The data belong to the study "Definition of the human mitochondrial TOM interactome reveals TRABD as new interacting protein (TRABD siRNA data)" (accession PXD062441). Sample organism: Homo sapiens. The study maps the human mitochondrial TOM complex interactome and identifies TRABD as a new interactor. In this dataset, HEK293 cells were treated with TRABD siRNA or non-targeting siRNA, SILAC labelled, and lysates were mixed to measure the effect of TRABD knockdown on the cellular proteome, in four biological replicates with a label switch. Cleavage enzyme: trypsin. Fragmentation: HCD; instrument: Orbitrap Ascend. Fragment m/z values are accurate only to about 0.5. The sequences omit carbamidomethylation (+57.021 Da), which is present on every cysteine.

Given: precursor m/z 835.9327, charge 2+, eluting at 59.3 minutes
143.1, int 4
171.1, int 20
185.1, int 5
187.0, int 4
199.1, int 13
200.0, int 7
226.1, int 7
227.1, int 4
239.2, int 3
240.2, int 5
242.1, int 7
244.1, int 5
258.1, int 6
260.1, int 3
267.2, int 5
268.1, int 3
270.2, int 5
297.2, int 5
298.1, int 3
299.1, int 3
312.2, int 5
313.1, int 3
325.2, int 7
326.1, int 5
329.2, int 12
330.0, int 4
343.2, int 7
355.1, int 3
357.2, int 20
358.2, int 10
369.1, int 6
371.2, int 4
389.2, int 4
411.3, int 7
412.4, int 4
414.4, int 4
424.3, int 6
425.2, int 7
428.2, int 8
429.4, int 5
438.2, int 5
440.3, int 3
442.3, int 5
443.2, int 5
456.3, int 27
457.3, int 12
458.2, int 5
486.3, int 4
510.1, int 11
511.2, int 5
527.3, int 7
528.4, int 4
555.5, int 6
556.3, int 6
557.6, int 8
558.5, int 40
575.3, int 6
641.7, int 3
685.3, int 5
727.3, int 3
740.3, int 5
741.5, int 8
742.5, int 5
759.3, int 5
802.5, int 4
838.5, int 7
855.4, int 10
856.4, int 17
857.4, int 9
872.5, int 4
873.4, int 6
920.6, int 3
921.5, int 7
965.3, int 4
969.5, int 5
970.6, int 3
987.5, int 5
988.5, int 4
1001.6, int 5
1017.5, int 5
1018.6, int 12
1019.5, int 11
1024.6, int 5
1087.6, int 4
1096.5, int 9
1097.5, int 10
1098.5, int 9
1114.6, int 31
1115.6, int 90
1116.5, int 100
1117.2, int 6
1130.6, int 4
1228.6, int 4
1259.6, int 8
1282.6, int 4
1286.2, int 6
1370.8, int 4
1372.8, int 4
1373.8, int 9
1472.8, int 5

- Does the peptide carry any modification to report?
  Yes (a heavy SILAC label on K14).

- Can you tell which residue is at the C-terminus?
  The residue is lysine (K).

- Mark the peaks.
  242.1 is y2; 389.2 is y3; 575.3 is y4; 802.5 is y6; 873.4 is y7; 1001.6 is y8; 1130.6 is y9; 1259.6 is y10; 171.1 is b2; 1096.5 is b10; 1282.6 is b11; 371.2 is y3-H2O; 855.4 is y7-H2O; 856.4 is y7-NH3; 428.2 is y7-H2O^2; 143.1 is a2; 857.4 is y7-NH3 M+1

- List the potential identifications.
  * AVLQEEQANLWFSK(+8.01)	very strong

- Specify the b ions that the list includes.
  b2, b10 and b11.

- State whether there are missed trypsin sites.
  Zero missed sites.

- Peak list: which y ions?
  y2, y3, y4, y6, y7, y8, y9 and y10.